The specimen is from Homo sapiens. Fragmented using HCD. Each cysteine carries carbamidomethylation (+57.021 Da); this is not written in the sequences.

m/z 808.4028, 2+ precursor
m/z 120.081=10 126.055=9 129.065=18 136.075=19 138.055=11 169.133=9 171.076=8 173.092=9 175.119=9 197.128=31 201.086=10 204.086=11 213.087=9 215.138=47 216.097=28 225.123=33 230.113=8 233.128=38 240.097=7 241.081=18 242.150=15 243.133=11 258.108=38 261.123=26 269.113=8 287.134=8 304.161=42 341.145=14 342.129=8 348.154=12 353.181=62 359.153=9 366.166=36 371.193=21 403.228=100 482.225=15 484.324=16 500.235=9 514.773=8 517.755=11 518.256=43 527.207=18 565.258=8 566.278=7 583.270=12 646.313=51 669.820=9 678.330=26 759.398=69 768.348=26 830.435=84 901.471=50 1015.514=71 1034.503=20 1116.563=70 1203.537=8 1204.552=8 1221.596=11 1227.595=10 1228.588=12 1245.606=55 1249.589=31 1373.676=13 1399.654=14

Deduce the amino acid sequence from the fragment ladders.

The precursor, m/z 808.4028 with charge state 2+, has neutral mass 1614.791 Da.

y ions, from the C-terminus, starting at water plus a proton (19.018):
y2 304.161: +285.143 = possibly E + R, or V + W
y3 403.228: +99.067 = V
y4 518.256: +115.028 = D
y5 646.313: +128.057 = Q
y6 759.398: +113.085 = L/I
y7 830.435: +71.037 = A
y8 901.471: +71.036 = A
y9 1015.514: +114.043 = N
y10 1116.563: +101.049 = T
y11 1245.606: +129.043 = E
Last y ion to whole peptide (MH+): 370.19 = unidentified residues

Reading from the N-terminal end, the b series starts at a proton (1.007):
b2 243.133: +242.126 = possibly E + L/I, or K + N
b3 371.193: +128.060 = Q
b4 500.235: +129.042 = E

Sequence with mass gaps: [242.126 Da]QETNAALQDV[285.143 Da]. I and L are not distinguished.

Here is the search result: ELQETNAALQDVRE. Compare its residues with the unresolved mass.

242.126: EL, 242.127 by calculation
285.143: RE, 285.144 by calculation
Whole peptide: calculated 1614.785 Da, measured 1614.791.

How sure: confident, 99%
Fragment annotation: {"215.138": "a2", "216.097": "internal-TN", "225.123": "b2-H2O", "230.113": "internal-QE-CO", "240.097": "internal-QE-H2O", "242.150": "internal-LQ", "243.133": "b2", "258.108": "internal-QE", "287.134": "y2-NH3", "304.161": "y2", "341.145": "internal-QET-H2O", "353.181": "b3-H2O", "359.153": "internal-QET", "371.193": "b3", "403.228": "y3", "482.225": "b4-H2O", "500.235": "b4", "518.256": "y4", "583.270": "b5-H2O", "646.313": "y5", "678.330": "y12-H2O++", "759.398": "y6", "768.348": "b7-H2O", "830.435": "y7", "901.471": "y8", "1015.514": "y9", "1116.563": "y10", "1227.595": "y11-H2O", "1228.588": "y11-NH3", "1245.606": "y11"}